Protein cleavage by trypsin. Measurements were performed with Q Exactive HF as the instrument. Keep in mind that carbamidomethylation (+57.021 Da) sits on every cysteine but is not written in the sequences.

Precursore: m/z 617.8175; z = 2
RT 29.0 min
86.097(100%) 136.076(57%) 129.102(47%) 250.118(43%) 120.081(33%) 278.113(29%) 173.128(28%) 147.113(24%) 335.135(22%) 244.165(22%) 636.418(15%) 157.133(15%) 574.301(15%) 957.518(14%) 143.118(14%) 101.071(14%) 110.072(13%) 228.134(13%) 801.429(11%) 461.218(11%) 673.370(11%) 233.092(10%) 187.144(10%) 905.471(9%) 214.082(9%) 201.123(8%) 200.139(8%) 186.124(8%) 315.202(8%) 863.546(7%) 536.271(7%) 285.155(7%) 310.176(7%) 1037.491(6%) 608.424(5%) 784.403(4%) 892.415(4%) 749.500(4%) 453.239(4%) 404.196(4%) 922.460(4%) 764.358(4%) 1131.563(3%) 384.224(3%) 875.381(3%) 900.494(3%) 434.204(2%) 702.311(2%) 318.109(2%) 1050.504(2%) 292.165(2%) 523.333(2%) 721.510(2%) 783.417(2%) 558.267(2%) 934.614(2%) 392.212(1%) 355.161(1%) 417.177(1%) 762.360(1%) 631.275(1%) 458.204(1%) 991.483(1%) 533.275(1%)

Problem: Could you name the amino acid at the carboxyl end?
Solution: Lysine, K.

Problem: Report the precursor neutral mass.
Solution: It comes to 1233.620 Da, via (m/z − 1.00728) × 2.

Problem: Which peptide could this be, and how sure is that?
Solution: NYGVQVIGCPK
Conf.: firm, 99%

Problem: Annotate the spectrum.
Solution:
86.097 → imm(L/I)
101.071 → imm(Q)
129.102 → y_1-H2O
136.076 → imm(Y)
147.113 → y_1
200.139 → VQ-CO internal
228.134 → VQ internal
244.165 → y_2
250.118 → a_2
278.113 → b_2
285.155 → GVQ internal
318.109 → b_3-NH3
335.135 → b_3
384.224 → GVQV internal
404.196 → y_3
417.177 → b_4-NH3
434.204 → b_4
461.218 → y_4
574.301 → y_5
673.370 → y_6
784.403 → y_7-NH3
801.429 → y_7
900.494 → y_8
957.518 → y_9

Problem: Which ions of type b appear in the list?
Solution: b2, b3 and b4.